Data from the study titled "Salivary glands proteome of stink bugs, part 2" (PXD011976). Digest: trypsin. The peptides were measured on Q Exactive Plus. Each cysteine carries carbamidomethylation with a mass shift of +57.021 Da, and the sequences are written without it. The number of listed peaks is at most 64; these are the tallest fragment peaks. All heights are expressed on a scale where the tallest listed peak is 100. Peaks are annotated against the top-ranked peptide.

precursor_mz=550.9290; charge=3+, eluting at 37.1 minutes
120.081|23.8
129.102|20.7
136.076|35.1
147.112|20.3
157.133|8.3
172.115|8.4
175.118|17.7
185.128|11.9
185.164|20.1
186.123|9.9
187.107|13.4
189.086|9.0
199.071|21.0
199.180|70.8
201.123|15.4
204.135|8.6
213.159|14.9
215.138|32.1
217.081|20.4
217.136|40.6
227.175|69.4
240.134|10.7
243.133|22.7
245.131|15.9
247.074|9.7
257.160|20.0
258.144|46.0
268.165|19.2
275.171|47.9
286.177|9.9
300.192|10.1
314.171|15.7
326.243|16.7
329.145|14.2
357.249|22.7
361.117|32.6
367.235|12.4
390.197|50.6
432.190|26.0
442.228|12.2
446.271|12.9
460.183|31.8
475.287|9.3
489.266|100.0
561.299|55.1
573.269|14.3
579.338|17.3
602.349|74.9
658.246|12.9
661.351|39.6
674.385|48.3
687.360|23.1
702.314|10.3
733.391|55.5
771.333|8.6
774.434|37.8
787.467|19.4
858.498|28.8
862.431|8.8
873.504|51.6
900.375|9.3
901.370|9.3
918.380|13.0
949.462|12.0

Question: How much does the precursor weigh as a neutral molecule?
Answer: The expression (m/z − 1.00728) × 3 evaluates to 1649.765 Da.

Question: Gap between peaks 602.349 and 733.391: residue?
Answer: The match is methionine (M): gap 131.042, residue mass 131.040.

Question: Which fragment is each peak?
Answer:
y(1) +K 147.112
y(2) +Q 275.171
y(3) +D 390.197
y(4) +V 489.266
y(5) +I 602.349
y(6) +M 733.391
y(7) +E 862.431
y(8) +S 949.462
b(2) +MD 247.074
b(3) +N 361.117
b(4) +V 460.183
b(5) +L 573.269
b(6) +E 702.314
b(8) +SE 918.380
y(1)-H2O 129.102
y(2)-H2O 257.160
y(2)-NH3 258.144
b(7)-H2O 771.333
b(8)-H2O 900.375
a(4) 432.190
int(DNV) 329.145
int(DNVL) 442.228

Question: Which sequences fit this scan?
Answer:
1. MDNVLESEMIVDQK, 99%

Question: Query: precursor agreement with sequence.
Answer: Compared with the calculated m/z (550.9286), the error amounts to +0.7 ppm.

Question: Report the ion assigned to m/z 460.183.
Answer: The annotation at m/z 460.183 is b(4), which stands for the first 4 residues (MDNV), charge 1+.

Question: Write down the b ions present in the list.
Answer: b2, b3, b4, b5, b6 and b8.

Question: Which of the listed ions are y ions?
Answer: y1, y2, y3, y4, y5, y6, y7 and y8.